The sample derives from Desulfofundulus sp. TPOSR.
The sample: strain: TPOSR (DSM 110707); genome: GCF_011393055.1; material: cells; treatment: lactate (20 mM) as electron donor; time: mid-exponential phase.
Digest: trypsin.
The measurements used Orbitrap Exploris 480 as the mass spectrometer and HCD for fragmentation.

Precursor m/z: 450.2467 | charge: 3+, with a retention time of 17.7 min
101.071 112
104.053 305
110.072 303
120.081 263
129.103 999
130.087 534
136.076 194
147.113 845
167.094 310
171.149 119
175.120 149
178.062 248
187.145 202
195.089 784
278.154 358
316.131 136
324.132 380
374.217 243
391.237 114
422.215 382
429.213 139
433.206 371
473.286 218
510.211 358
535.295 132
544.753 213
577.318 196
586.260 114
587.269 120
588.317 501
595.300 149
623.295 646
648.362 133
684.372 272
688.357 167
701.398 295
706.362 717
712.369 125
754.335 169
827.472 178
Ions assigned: 588.317 [y5], 701.398 [y6], 684.372 [y6-NH3], 374.217 [y3], 473.286 [y4], 136.076 [immonium Y], 175.120 [y1], 101.071 [immonium Q]
Candidate: IKNEYLDVQAR (confidence 0.99)
Modifications: none
Elemental formula: C59H97N17O19
Monoisotopic mass: 1347.7147 Da
Precursor mass error: +2.7 ppm
Cleavages seen: 5 of 10
Source protein: Flagellar hook-associated protein 1 (flgK, A0A1M6K404)
Order taken from the database: I1-Y5, Q9-A10